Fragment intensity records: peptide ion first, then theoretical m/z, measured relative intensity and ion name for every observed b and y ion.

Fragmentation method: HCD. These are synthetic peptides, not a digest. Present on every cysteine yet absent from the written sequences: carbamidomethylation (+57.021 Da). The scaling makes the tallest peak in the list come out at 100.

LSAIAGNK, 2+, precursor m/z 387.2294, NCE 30
147.113 21 y1
201.123 20 b2
261.156 12 y2
272.160 15 b3
318.177 30 y3
330.687 36 y7^2+
389.214 61 y4
502.298 27 y5
573.336 48 y6
660.367 100 y7

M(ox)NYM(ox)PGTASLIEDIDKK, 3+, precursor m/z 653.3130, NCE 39
147.113 26 y1
262.086 62 b2
275.208 98 y2
390.235 43 y3
425.149 100 b3
430.740 3 y7^2+
503.319 35 y4
566.316 2 y10^2+
572.184 96 b4
618.346 40 y5
693.877 5 y13^2+
726.259 3 b6
747.388 74 y6
827.306 3 b7
860.472 76 y7
973.556 18 y8
985.375 3 b9
1060.589 34 y9
1131.626 12 y10
1232.673 4 y11
1289.695 8 y12
1386.747 13 y13

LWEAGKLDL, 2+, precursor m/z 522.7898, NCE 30
132.102 10 y1
247.129 8 y2
300.171 93 b2
360.213 2 y3
429.213 12 b3
457.243 3 b8^2+
466.248 14 y8^2+
488.308 7 y4
545.329 27 y5
557.272 1 b5
616.366 57 y6
685.367 5 b6
745.409 100 y7
798.451 4 b7
913.478 6 b8
931.488 20 y8

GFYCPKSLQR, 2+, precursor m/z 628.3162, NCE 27
175.119 9 y1
205.097 9 b2
303.178 2 y2
364.724 6 y6^2+
368.160 21 b3
416.262 3 y3
444.740 38 y7^2+
503.294 12 y4
526.271 48 y8^2+
528.191 7 b4
599.805 8 y9^2+
631.389 6 y5
728.441 100 y6
888.472 25 y7
953.455 1 b8
1051.535 12 y8
1081.514 3 b9

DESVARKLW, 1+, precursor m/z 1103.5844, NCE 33
245.077 6 b2
318.181 1 y2
332.109 17 b3
431.177 7 b4
446.276 16 y3
502.214 9 b5
602.377 6 y4
658.315 35 b6
673.414 8 y5
772.483 4 y6
786.410 25 b7
859.515 46 y7
899.495 20 b8
988.557 100 y8

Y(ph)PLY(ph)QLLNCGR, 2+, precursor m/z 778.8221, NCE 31
175.119 69 y1
341.090 40 b2
454.174 34 b3
506.214 58 y4
619.298 53 y5
657.307 100 y10^2+
697.203 38 b4
732.382 49 y6
860.441 58 y7
1103.470 68 y8
1216.554 18 y9

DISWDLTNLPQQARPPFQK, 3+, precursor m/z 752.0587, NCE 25
147.113 2 y1
229.118 33 b2
316.150 22 b3
386.727 1 y6^2+
486.275 1 y8^2+
502.230 6 b4
598.830 57 y10^2+
616.345 13 y5
617.257 8 b5
655.372 18 y11^2+
712.394 34 y12^2+
730.341 4 b6
762.918 72 y13^2+
772.446 3 y6
819.460 44 y14^2+
831.388 4 b7
843.484 2 y7
876.973 100 y15^2+
970.013 36 y16^2+
1013.529 78 y17^2+
1058.515 4 b9
1196.653 15 y10

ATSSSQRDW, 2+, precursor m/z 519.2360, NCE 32
173.092 21 b2
205.097 4 y1
320.124 3 y2
346.162 1 y5^2+
433.194 2 y7^2+
476.225 9 y3
483.717 1 y8^2+
604.284 15 y4
691.316 39 y5
718.348 2 b7
778.348 44 y6
833.375 3 b8
865.380 100 y7
966.428 5 y8

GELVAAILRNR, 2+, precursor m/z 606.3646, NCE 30
175.119 33 y1
187.071 22 b2
289.162 8 y2
300.155 74 b3
336.219 2 y5^2+
371.738 8 y6^2+
399.224 17 b4
407.256 9 y7^2+
445.263 6 y3
456.791 19 y8^2+
470.261 10 b5
513.333 100 y9^2+
558.347 9 y4
671.431 9 y5
742.468 17 y6
813.505 39 y7
912.574 7 y8
923.567 9 b9
1037.610 15 b10

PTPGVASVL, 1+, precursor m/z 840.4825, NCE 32
199.108 10 b2
231.170 2 y2
296.160 1 b3
353.182 13 b4
389.239 3 y4
452.250 20 b5
523.287 17 b6
610.320 13 b7
642.382 100 y7
709.388 7 b8
743.430 5 y8

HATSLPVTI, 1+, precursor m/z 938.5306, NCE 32
209.103 100 b2
233.150 11 y2
310.151 34 b3
332.218 2 y3
397.183 38 b4
429.271 28 y4
510.267 70 b5
542.355 5 y5
607.320 7 b6
706.388 10 b7
807.436 5 b8

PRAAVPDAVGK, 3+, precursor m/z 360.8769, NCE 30
147.113 7 y1
163.103 2 b3^2+
198.621 13 b4^2+
204.134 31 y2
254.161 8 b2
293.663 43 y6^2+
303.203 14 y3
325.198 9 b3
374.240 20 y4
396.235 100 b4
489.267 29 y5
495.304 45 b5
586.320 28 y6
707.383 3 b7

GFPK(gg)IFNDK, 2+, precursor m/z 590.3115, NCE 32
147.113 3 y1
205.097 3 b2
262.140 3 y2
376.183 3 y3
488.267 100 y7^2+
523.251 6 y4
561.801 1 y8^2+
636.335 8 y5
878.473 5 y6
975.526 25 y7